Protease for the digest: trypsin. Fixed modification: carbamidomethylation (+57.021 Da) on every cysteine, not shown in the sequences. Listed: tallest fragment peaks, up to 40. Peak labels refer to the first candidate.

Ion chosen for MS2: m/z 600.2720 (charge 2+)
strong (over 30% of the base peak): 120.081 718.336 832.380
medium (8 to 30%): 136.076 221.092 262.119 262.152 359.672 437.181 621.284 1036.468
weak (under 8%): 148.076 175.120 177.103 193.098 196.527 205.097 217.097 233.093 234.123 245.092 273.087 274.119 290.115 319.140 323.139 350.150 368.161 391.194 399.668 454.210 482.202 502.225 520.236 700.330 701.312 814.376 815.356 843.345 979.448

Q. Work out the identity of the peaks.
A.
* 175.12 = y1+
* 262.15 = y2+
* 391.19 = y3+
* 520.24 = y4+
* 621.28 = y5+
* 718.34 = y6+
* 359.67 = y6++
* 832.38 = y7+
* 979.45 = y8+
* 1036.47 = y9+
* 221.09 = b2+
* 368.16 = b3+
* 482.20 = b4+
* 502.23 = y4-H2O+
* 700.33 = y6-H2O+
* 701.31 = y6-NH3+
* 814.38 = y7-H2O+
* 815.36 = y7-NH3+
* 350.15 = b3-H2O+
* 193.10 = a2+
* 454.21 = a4+
* 177.10 = GF-CO internal
* 205.10 = GF internal
* 234.12 = FN-CO internal
* 262.12 = FN internal
* 319.14 = GFN internal
* 120.08 = imm(F)
* 136.08 = imm(Y)

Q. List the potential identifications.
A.
#1 YGFNPTEESR	very strong, 99%

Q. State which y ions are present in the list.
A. y1, y2, y3, y4, y5, y6, y7, y8 and y9.

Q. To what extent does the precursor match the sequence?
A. The theoretical value, m/z 600.2700, yields a relative error of +3.3 ppm.